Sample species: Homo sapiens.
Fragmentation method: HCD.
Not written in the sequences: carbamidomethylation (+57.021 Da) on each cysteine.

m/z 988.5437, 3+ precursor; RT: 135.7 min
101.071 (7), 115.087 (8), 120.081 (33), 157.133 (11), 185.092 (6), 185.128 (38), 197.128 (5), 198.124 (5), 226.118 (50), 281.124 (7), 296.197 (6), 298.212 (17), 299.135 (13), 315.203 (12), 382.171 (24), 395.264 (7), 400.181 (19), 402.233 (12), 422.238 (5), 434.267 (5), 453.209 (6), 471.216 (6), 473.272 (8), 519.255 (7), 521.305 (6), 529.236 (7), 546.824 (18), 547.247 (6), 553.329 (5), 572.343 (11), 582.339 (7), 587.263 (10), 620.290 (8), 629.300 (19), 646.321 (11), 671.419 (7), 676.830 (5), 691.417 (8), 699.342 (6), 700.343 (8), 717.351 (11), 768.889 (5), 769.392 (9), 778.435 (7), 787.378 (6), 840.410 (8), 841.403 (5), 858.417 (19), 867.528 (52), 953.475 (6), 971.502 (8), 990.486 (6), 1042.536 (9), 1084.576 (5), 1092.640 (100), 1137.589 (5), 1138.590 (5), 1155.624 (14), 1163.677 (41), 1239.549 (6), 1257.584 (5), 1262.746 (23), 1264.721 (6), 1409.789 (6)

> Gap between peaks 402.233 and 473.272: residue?
Subtraction gives 71.039, which matches the residue mass of alanine (A) (71.037).

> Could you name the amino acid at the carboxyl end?
Lysine, symbol K.

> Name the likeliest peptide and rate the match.
ALLPSTATESLAPSNTFVAPQPVVVASPAK
Confidence in the match: 0.99
Could also be: nothing close

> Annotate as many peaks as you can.
101.07	Imm-Q
120.08	Imm-F
157.13	a(2)
185.09	internal PS
185.13	b(2)
197.13	internal PV
198.12	internal PQ-CO
226.12	internal PQ
281.12	internal PSN-H2O
296.20	internal PVV
298.21	b(3)
299.14	internal PSN
315.20	y(3)
395.26	b(4)
400.18	internal PSNT
402.23	y(4)
422.24	internal PQPV
434.27	y(9) 2+
473.27	y(5)
521.31	internal PQPVV
546.82	y(11) 2+
547.25	internal PSNTF
572.34	y(6)
582.34	y(12) 2+
587.26	internal PSTATE
646.32	internal PSNTFV
867.53	y(9)
971.50	b(10)
1084.58	b(11)
1092.64	y(11)
1155.62	b(12)
1163.68	y(12)
1262.75	y(13)

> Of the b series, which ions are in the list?
b2, b3, b4, b10, b11 and b12.